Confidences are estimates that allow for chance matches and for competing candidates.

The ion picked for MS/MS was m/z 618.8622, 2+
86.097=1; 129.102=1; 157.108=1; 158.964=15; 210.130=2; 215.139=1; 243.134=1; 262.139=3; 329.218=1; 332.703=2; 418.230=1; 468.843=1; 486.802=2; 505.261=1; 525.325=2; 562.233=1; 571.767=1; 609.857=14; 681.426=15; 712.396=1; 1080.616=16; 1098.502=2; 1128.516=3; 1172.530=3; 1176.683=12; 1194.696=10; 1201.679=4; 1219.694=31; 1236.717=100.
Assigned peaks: 525.325 = y4 | 681.426 = y5 | 243.134 = b2 | 712.396 = b6 | 157.108 = y1-H2O | 332.703 = y5-NH3++ | 215.139 = a2 | 609.857 = precursor-H2O++ | 1236.717 = precursor | 86.097 = L/I immonium
Peptide matches: {"EIVVDRPRPR": "highly likely, 90%"}
Mods: none; Monoisotopic mass: 1235.7099 Da; Explained intensity: 56%; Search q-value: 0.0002; From protein: ABC uptake transporter, ATP-binding protein (NVIE_024160, A0A060HT69); Residues: 243-252; Organism: Nitrososphaera viennensis; Precursor neutral mass: 1235.710 Da; Order not shown by the fragments: E1-I2, V3-D5, P7-R10

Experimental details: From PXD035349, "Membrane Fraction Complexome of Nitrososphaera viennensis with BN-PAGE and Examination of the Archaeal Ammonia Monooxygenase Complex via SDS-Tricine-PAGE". Sample: Nitrososphaera viennensis EN76. Protease: trypsin. The instrument in this experiment was Q Exactive HF. The peak lists were processed by MaxQuant, which moves fragments of known charge to their 1+ m/z.